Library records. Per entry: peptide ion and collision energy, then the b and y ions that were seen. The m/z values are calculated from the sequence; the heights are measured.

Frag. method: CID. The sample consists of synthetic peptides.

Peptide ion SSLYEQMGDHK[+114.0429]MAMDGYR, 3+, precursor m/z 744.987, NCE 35
288.155 7 b3
395.204 34 y3
422.178 1 y7++
451.219 7 b4
510.231 10 y4
543.247 15 y8++
580.261 7 b5
611.776 24 y9++
641.271 28 y5
669.290 15 y10++
695.806 10 b11++
697.801 59 y11++
708.320 7 b6
712.308 50 y6
761.327 9 b12++
763.321 60 y12++
796.845 12 b13++
827.350 32 y13++
839.360 10 b7
843.349 24 y7
862.365 9 b14++
891.871 100 y14++
896.382 3 b8
919.879 24 b15++
948.390 4 b16++
973.403 100 y15++
1011.409 4 b9
1029.921 62 b17++
1073.461 1 y17++
1085.487 4 y8
1148.468 3 b10
1222.546 3 y9

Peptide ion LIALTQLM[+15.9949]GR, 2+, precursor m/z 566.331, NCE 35
227.175 28 b2
232.140 12 y2
298.213 36 b3
310.663 1 y5++
361.187 7 y6++
379.176 20 y3
411.297 17 b4
417.729 2 y7++
453.247 28 y8++
492.260 40 y4
509.789 9 y9++
512.344 13 b5
620.318 36 y5
640.403 15 b6
721.366 89 y6
753.487 12 b7
834.450 35 y7
900.522 13 b8
905.487 100 y8
957.544 2 b9

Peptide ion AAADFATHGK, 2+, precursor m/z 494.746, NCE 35
143.081 3 b2
204.134 7 y2
214.119 5 b3
329.146 13 b4
330.677 10 y6++
341.193 8 y3
388.190 10 y7++
423.709 100 y8++
442.241 19 y4
459.227 38 y9++
476.214 13 b5
513.278 29 y5
547.251 5 b6
648.299 2 b7
660.346 42 y6
775.373 34 y7
785.358 9 b8
842.379 3 b9
846.410 44 y8
917.448 1 y9